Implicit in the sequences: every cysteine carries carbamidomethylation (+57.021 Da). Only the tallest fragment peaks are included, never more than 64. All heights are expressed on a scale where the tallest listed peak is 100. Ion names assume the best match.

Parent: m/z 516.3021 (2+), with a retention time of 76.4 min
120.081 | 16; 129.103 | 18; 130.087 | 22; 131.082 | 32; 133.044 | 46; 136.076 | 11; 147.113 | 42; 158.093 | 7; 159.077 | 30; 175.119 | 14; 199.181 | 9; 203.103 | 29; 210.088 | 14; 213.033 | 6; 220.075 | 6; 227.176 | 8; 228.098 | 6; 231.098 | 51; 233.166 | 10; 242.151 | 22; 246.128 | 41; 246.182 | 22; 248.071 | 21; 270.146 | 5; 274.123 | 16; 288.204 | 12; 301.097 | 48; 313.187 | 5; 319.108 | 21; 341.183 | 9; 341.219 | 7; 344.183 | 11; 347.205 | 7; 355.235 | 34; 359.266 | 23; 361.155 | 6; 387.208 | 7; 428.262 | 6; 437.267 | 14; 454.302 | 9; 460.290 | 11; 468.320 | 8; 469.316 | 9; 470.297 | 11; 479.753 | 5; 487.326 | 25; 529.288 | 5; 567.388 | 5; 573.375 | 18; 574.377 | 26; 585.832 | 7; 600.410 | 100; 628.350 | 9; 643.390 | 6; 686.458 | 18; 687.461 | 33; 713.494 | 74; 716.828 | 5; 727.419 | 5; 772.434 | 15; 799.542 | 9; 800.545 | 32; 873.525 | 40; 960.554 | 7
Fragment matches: y1 at 147.113, y2 at 246.182, y3 at 359.266, y4 at 487.326, y5 at 600.410, y6 at 713.494, y7 at 873.525, y7^2 at 437.267, y8 at 960.554, b2 at 159.077, b3 at 319.108, y1-18 at 129.103, y1-17 at 130.087, y4-18 at 469.316, y4-17 at 470.297, b3-18 at 301.097, a2 at 131.082, internal-IL-28 at 199.181, internal-SC-28 at 220.075, internal-IL at 227.176, internal-LQ at 242.151, internal-CI-28 at 246.128, internal-SC at 248.071, internal-CI at 274.123, internal-QLV at 341.219, internal-ILQ at 355.235, internal-SCI at 361.155, internal-CIL at 387.208, internal-LQLV at 454.302, internal-ILQL at 468.320, immonium C(cam) at 133.044
Assignment: ASCILQLVK
Match probability: 99%
Modified residues: only the fixed ones | Elemental formula: C45H82N12O13S | Cleavages seen: 8 of 8 | Protein: AP-3 complex subunit delta-1 (AP3D1, O14617) | Species: Homo sapiens

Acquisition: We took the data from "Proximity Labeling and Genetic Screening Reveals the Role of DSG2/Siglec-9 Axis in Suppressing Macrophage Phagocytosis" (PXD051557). Derived from Homo sapiens. Sample details: strain: A375 melanoma cell line; material: cells; extract: streptavidin enrichment of biotinylated proteins. The digesting enzyme was trypsin. The fragmentation method was HCD, and the measurements were made on Q Exactive.